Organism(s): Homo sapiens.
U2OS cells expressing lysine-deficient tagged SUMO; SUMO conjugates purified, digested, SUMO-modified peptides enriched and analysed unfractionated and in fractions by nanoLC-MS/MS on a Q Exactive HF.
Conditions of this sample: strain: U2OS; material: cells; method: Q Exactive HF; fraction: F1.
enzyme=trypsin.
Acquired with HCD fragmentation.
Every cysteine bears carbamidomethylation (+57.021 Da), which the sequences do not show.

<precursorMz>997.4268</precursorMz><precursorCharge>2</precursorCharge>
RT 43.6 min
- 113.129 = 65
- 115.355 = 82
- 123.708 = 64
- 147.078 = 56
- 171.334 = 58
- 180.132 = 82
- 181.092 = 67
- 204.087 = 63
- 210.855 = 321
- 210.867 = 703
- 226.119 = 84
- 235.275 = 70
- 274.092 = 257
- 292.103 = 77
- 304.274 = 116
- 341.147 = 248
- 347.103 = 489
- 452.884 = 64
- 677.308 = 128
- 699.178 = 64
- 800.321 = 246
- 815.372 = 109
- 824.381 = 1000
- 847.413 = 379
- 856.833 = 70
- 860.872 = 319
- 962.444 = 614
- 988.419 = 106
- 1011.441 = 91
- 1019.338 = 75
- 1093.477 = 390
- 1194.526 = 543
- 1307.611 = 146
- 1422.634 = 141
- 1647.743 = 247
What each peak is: 677.308 (y6) | 847.413 (y8) | 962.444 (y9) | 1093.477 (y10) | 1194.526 (y11) | 1307.611 (y12) | 1422.634 (y13) | 1647.743 (y15) | 824.381 (y15^2+) | 347.103 (b3) | 800.321 (b7) | 815.372 (y15-18^2+) | 988.419 (parent-18^2+) | 226.119 (internal PQ) | 341.147 (internal PQD)
Possible peptides: {"CGEPQDLTMN(deam)GLGNTEEK": 0.90}
Mods: deamidation on N10
Formula: C79H128N22O34S2
Precursor mass error: -0.7 ppm
Explained intensity: 64%
Bond coverage: 8 of 17
Source protein: Zinc finger and BTB domain-containing protein 1 (ZBTB1, Q9Y2K1)
Residues: 470-487
Stretches of unproven order: C1-E3, P4-Q5, G11-L12, G13-K18